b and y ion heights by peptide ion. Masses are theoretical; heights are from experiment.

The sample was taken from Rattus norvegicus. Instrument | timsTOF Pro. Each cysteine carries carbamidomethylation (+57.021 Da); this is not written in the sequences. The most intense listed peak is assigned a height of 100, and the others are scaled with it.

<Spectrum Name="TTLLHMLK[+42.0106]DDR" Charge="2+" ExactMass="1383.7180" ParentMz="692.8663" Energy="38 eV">
<m_z>290.146 316.187 405.173 429.271 566.330 575.278 688.362 697.370 810.454 819.403 956.462 980.560 1069.546 1095.587 1182.630</m_z>
<height>75 54 27 43 99 67 79 40 100 90 80 49 35 31 31</height>
<ann>"y2+" "b3+" "y3+" "b4+" "b5+" "y4+" "y5+" "b6+" "b7+" "y6+" "y7+" "b8+" "y8+" "b9+" "y9+"</ann>
</Spectrum>

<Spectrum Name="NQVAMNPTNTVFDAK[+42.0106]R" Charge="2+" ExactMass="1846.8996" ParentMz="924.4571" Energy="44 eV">
<m_z>243.109 342.177 345.224 413.214 416.262 531.289 544.255 658.298 678.357 755.350 777.425 856.398 878.473 970.441 992.516 1071.489 1093.564 1170.557 1190.616 1304.659 1317.626 1435.700 1503.690 1506.737 1605.805</m_z>
<height>77 100 58 75 73 35 43 90 42 30 22 48 30 25 28 26 5 5 32 33 56 5 21 22 18</height>
<ann>"b2+" "b3+" "y2+" "b4+" "y3+" "y4+" "b5+" "b6+" "y5+" "b7+" "y6+" "b8+" "y7+" "b9+" "y8+" "b10+" "y9+" "b11+" "y10+" "y11+" "b12+" "y12+" "b14+" "y13+" "y14+"</ann>
</Spectrum>

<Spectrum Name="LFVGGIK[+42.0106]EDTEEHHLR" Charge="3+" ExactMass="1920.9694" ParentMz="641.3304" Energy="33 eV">
<m_z>261.160 288.203 346.185 360.228 417.250 425.262 461.230 474.271 518.744 562.321 583.265 668.318 691.363 724.860 753.371 781.882 820.406 831.416 904.950 921.454 1036.481 1165.523 1335.629 1448.713 1562.756</m_z>
<height>19 7 12 12 1 11 11 12 9 7 16 36 1 18 39 100 6 57 19 7 7 8 3 7 5</height>
<ann>"b2+" "y2+" "y5++" "b3+" "b4+" "y3+" "y7++" "b5+" "y8++" "y4+" "y9++" "y10++" "y5+" "y11++" "y12++" "y13++" "y6+" "y14++" "y15++" "y7+" "y8+" "y9+" "y10+" "y11+" "y13+"</ann>
</Spectrum>

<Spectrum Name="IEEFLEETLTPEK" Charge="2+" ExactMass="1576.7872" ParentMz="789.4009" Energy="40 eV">
<m_z>243.134 372.177 373.208 474.256 519.245 587.340 632.329 688.388 817.430 890.414 946.473 1059.557 1206.625 1335.668</m_z>
<height>58 47 59 37 100 38 18 45 54 18 63 68 7 39</height>
<ann>"b2+" "b3+" "y3+" "y4+" "b4+" "y5+" "b5+" "y6+" "y7+" "b7+" "y8+" "y9+" "y10+" "y11+"</ann>
</Spectrum>

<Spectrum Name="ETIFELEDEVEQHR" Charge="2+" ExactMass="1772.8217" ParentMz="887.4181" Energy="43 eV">
<m_z>344.182 440.236 491.250 569.279 620.293 668.347 733.377 797.390 862.419 912.417 977.446 1041.460 1154.544 1283.586 1334.600 1430.655 1543.739</m_z>
<height>66 74 56 32 61 66 31 50 18 100 75 56 35 24 45 27 51</height>
<ann>"b3+" "y3+" "b4+" "y4+" "b5+" "y5+" "b6+" "y6+" "b7+" "y7+" "b8+" "y8+" "y9+" "y10+" "b11+" "y11+" "y12+"</ann>
</Spectrum>

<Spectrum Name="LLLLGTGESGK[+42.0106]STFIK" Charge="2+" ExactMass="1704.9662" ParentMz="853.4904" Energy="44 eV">
<m_z>227.175 340.259 453.344 508.313 510.365 595.345 765.451 797.477 822.472 884.509 909.504 941.530 1038.547 1095.568 1111.636 1196.616 1253.637 1366.721 1479.805</m_z>
<height>57 100 41 52 62 56 15 44 30 7 44 15 25 33 62 58 38 36 17</height>
<ann>"b2+" "b3+" "b4+" "y4+" "b5+" "y5+" "y6+" "b8+" "y7+" "b9+" "y8+" "b10+" "y9+" "y10+" "b11+" "y11+" "y12+" "y13+" "y14+"</ann>
</Spectrum>

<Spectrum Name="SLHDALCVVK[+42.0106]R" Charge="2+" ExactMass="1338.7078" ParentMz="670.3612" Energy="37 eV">
<m_z>201.123 338.182 345.224 444.293 453.209 524.246 543.361 637.330 703.392 797.361 816.476 887.513 896.429 995.498 1002.540 1139.599 1165.603 1252.683</m_z>
<height>8 41 22 30 69 54 15 53 98 12 82 88 12 8 100 14 5 2</height>
<ann>"b2+" "b3+" "y2+" "y3+" "b4+" "b5+" "y4+" "b6+" "y5+" "b7+" "y6+" "y7+" "b8+" "b9+" "y8+" "y9+" "b10+" "y10+"</ann>
</Spectrum>